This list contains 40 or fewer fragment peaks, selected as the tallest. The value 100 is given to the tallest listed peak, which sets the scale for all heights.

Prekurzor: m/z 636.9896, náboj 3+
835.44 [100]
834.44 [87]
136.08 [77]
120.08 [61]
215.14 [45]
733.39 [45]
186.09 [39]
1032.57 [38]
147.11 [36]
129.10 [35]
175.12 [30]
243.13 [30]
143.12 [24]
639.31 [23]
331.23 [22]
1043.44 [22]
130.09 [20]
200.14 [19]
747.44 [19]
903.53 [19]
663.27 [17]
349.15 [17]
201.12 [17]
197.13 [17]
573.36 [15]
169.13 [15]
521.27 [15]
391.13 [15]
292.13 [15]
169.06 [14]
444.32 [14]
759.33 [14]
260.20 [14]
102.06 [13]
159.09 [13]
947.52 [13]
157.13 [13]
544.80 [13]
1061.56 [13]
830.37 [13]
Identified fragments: 102.06 -> imm(E); 129.10 -> y1-H2O; 130.09 -> y1-NH3; 136.08 -> imm(Y); 147.11 -> y1; 169.06 -> b2-NH3; 186.09 -> b2; 197.13 -> int IT-H2O; 215.14 -> int IT; 243.13 -> int EI; 260.20 -> y2; 292.13 -> int YQ; 331.23 -> y3; 349.15 -> b3; 391.13 -> int TC[+57.0215]E; 444.32 -> y4; 573.36 -> y5; 663.27 -> b6; 733.39 -> y6; 759.33 -> b7-NH3; 830.37 -> b8-NH3; 834.44 -> y7; 835.44 -> y7 isotope; 947.52 -> y8; 1061.56 -> y9
Putative peptide: ANYQADLANITC[+57.0215]EIAIK isolated at M+1
Estimated probability: 0.90
Molecular formula: C82H134N22O28S | Monoisotopic mass: 1906.9459 Da | Intensity explained: 68% | Bond coverage: 12 of 16 | From protein: Kinesin-like protein KIF21A (KIF21A, Q7Z4S6) | Protein's organism: Homo sapiens | Stretches of unproven order: A1-N2, Q4-D6, L7-A8

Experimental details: The material is from Homo sapiens. The sample: material: kidney tissue; method: LC-MS/MS, Q Exactive HF. Proteolytic enzyme: trypsin. MS2 fragmentation method: HCD.